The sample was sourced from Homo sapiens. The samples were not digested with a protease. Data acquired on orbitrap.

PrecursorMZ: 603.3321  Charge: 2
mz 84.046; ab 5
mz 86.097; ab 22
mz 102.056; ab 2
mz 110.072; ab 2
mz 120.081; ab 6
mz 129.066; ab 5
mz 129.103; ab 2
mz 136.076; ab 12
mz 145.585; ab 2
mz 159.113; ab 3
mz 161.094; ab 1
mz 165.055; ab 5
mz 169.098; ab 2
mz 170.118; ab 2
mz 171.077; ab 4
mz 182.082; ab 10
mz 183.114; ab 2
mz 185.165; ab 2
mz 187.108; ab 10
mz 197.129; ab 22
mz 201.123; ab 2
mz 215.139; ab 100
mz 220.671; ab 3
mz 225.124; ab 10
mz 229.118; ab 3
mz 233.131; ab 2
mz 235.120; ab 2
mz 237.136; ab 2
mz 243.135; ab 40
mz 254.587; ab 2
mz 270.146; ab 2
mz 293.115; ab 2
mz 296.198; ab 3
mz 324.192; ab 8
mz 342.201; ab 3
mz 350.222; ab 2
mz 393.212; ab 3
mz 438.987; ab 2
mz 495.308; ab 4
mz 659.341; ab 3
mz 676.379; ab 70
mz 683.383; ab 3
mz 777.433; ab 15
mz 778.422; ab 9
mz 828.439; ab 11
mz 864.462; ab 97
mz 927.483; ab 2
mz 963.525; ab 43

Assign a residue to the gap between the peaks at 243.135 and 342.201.
Observed 99.066, residue mass 99.068, matched to valine (V).

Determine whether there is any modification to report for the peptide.
Nope.

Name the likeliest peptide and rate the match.
1) EIVSTPRLQY, 0.99

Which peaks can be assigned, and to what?
84.046: imm. E-H2O | 86.097: imm. L/I | 102.056: a1 | 136.076: imm. Y | 159.113: int. VS-CO | 169.098: int. VS-H2O | 182.082: y1 | 187.108: int. VS | 215.139: a2 | 225.124: b2-H2O | 243.135: b2 | 293.115: y2-NH3 | 324.192: b3-H2O | 342.201: b3 | 495.308: int. PRLQ | 676.379: y5 | 777.433: y6 | 864.462: y7 | 963.525: y8

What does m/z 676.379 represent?
m/z 676.379 represents y5, namely the last 5 residues (PRLQY), charge 1+.

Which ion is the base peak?
You are looking at a2 at m/z 215.139, which corresponds to the first 2 residues (EI), charge 1+, minus CO.